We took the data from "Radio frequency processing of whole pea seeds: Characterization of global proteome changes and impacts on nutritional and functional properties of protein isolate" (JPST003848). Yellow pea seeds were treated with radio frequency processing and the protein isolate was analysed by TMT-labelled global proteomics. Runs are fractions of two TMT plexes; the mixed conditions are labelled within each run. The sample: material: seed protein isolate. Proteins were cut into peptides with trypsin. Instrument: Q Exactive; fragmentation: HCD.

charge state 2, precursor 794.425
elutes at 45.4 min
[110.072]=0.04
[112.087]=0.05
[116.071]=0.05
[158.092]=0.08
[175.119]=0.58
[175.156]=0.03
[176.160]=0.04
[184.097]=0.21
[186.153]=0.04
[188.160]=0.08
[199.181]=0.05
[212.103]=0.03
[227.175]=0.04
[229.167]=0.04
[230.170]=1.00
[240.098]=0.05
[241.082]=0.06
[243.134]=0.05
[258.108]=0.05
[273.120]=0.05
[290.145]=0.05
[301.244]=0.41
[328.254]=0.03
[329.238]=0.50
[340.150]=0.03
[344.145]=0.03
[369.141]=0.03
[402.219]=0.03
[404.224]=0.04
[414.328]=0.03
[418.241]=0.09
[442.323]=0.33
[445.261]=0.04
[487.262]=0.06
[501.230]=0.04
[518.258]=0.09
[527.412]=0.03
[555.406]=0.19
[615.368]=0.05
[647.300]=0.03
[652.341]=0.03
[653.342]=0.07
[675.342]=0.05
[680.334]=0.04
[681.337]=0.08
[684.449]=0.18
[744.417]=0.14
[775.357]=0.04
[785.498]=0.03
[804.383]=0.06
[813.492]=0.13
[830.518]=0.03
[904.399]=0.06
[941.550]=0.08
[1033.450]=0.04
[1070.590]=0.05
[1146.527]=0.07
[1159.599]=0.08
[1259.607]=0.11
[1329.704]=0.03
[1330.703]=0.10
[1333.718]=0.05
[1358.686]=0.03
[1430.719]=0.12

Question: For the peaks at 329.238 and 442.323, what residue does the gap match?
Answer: Here the gap is 113.085, a match for leucine or isoleucine (L/I) with its residue mass of 113.084.

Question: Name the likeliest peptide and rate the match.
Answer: (tmt)-VLLEEQEK(succ)DR, 0.90

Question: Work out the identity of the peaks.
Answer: {"175.12": "y1", "290.15": "y2", "518.26": "y3", "647.30": "y4", "775.36": "y5", "904.40": "y6", "1033.45": "y7", "1146.53": "y8", "1259.61": "y9", "329.24": "b1", "442.32": "b2", "555.41": "b3", "684.45": "b4", "813.49": "b5", "941.55": "b6", "1070.59": "b7", "158.09": "y1-NH3", "273.12": "y2-NH3", "501.23": "y3-NH3", "301.24": "a1", "414.33": "a2", "527.41": "a3", "785.50": "a5", "199.18": "int. LL-CO", "227.18": "int. LL", "240.10": "int. EQ-H2O", "243.13": "int. LE", "258.11": "int. EQ", "344.15": "int. K(succ)D", "112.09": "R-NH3 immonium", "230.17": "intact tag"}

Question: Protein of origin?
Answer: Convicilin (CVCB, P13919, Pisum sativum), residues 361 to 370 (not unique: other genes encoding it, 1).

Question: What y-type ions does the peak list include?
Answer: y1, y2, y3, y4, y5, y6, y7, y8 and y9.